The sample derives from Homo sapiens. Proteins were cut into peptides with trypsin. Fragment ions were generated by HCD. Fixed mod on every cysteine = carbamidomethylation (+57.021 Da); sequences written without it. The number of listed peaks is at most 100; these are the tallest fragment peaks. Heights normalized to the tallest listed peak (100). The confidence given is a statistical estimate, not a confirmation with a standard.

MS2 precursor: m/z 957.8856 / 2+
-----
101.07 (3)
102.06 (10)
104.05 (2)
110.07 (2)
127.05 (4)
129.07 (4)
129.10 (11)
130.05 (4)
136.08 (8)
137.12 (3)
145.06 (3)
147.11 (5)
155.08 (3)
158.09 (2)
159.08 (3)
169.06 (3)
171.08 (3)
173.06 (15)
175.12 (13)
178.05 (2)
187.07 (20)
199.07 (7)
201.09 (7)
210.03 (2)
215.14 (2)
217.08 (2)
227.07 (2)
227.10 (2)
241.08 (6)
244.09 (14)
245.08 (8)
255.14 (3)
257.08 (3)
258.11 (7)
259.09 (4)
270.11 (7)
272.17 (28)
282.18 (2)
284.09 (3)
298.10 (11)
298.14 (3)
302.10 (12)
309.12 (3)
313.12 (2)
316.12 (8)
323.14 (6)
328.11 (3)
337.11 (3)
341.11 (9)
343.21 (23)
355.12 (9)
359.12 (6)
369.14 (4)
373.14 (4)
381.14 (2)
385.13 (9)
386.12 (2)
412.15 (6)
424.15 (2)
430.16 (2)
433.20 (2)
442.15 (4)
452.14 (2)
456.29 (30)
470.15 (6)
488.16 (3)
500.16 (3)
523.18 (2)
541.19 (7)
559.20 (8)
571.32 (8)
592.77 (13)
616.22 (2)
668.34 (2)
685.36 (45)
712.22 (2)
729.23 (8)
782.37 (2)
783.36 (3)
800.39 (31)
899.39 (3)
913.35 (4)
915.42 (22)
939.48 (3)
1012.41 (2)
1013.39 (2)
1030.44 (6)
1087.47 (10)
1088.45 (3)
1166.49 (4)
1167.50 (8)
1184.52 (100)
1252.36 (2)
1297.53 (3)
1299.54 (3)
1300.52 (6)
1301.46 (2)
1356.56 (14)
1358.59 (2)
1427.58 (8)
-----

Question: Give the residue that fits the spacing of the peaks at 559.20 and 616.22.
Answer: The gap amounts to 57.02; the matching residue is glycine (G) at residue mass 57.02.

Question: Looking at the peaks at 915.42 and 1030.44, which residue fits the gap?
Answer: The gap amounts to 115.02; the matching residue is aspartate (D) at residue mass 115.03.

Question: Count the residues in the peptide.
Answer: It contains 19 residues.

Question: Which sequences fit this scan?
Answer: GDEGEAGDPGDDN[Deamidated]NDIAPR
Certainty: 0.95

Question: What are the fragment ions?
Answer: AG-CO internal 101.07, E immonium 102.06, AG internal 129.07, a2 145.06, PG internal 155.08, y1-NH3 158.09, EG-CO internal 159.08, EG-H2O internal 169.06, b2 173.06, y1 175.12, EG internal 187.07, EA internal 201.09, DE-CO internal 217.08, DE-H2O internal 227.07, AGD internal 244.09, DE internal 245.08, y2-NH3 255.14, GEA internal 258.11, GDP internal 270.11, y2 272.17, IAP internal 282.18, b3-H2O 284.09, EGE-H2O internal 298.10, b3 302.10, EGE internal 316.12, b4-H2O 341.11, y3 343.21, b4 359.12, EAGD internal 373.14, DPGD internal 385.13, y4 456.29, b5-H2O 470.15, b5 488.16, PGDDN[Deamidated] internal 500.16, b6-H2O 541.19, b6 559.20, y5 571.32, y11++ 592.77, b7 616.22, y6-NH3 668.34, y6 685.36, y7-NH3 783.36, y7 800.39, y8 915.42, y9 1030.44, y10 1087.47, y11-NH3 1167.50, y11 1184.52, y12 1299.54, y13 1356.56

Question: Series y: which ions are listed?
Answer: y1, y2, y3, y4, y5, y6, y7, y8, y9, y10, y11, y12 and y13.